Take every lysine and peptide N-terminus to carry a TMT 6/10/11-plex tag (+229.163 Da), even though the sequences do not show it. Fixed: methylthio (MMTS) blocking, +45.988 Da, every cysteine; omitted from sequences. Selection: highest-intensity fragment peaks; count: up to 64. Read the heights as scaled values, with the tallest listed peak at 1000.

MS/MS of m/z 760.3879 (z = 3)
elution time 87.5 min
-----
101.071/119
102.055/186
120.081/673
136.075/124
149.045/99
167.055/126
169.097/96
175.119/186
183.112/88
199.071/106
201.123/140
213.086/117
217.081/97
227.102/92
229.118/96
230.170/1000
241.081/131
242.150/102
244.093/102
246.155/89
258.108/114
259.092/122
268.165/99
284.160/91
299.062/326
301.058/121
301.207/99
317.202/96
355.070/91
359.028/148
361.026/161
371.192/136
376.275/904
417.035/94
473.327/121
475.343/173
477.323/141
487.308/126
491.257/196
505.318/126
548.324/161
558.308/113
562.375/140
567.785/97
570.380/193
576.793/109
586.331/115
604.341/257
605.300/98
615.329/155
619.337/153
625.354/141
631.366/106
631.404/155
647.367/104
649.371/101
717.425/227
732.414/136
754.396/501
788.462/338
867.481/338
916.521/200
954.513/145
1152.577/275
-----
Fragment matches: 175.119 = y1; 246.155 = y2; 491.257 = y5; 604.341 = y6; 717.425 = y7; 788.462 = y8; 916.521 = y9; 625.354 = b3; 754.396 = b4; 867.481 = b5; 954.513 = b6; 586.331 = y6-H2O; 1152.577 = b8-H3PO4; 101.071 = immonium Q; 102.055 = immonium E; 120.081 = immonium F; 230.170 = intact tag
Proposed sequence: FTFELSES[Phospho]LQAILASSAR
Confidence: very likely, 95%
Could also be: none close
Chemical formula: C96[13C]4H161N23[15N]O34P | Monoisotopic mass: 2278.1449 Da | Backbone bonds with an ion: 11 of 17 | Protein's organism: Mus musculus

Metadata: Derived from Mus musculus. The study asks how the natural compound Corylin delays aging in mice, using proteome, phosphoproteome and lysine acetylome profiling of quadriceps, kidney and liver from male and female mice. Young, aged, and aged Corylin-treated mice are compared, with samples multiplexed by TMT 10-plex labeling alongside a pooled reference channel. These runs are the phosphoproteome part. Sample details: strain: C57BL/6J; material: quadriceps muscle; extract: TiO2 phosphopeptide enrichment (acetyl-lysine flow-through); sex: female; mixed groups: young, aged, aged + Corylin, pooled reference. Enzyme: trypsin. MS instrument: Orbitrap Fusion Lumos.